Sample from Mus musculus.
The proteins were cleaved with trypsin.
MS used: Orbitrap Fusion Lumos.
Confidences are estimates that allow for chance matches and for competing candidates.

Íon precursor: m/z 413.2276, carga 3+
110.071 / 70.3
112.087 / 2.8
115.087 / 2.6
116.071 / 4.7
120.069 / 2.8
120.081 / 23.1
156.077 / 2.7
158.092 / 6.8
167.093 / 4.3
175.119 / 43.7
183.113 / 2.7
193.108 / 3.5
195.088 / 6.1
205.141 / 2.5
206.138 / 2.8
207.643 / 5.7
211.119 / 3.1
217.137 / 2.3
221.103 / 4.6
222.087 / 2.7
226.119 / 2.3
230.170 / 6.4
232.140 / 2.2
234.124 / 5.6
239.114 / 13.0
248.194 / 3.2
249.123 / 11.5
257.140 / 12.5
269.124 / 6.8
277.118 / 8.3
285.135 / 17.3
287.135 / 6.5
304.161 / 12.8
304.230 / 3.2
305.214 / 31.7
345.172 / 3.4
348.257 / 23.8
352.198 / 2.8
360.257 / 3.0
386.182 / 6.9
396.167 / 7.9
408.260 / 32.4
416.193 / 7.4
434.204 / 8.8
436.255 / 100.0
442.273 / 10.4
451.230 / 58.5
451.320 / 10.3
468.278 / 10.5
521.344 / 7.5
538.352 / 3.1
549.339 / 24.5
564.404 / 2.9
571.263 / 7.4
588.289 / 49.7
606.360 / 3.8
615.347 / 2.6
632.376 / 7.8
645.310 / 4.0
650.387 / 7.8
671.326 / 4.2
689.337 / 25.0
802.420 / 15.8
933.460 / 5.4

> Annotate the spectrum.
175.12	y1
304.16	y2
451.23	y3
226.12	y3^2+
588.29	y4
689.34	y5
345.17	y5^2+
802.42	y6
436.26	b1
549.34	b2
650.39	b3
158.09	y1-17
287.14	y2-17
434.20	y3-17
571.26	y4-17
671.33	y5-18
632.38	b3-18
408.26	a1
521.34	a2
211.12	internal TH-28
221.10	internal TH-18
239.11	internal TH
249.12	internal FE-28
257.14	internal HF-28
277.12	internal FE
285.14	internal HF
352.20	internal ITH
386.18	internal THF
110.07	imm(H)
112.09	imm(R-17)
120.08	imm(F)
305.21	tag ion

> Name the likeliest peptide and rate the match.
[TMTpro]-MITHFER
Est. probability: 99%
Other candidates: none close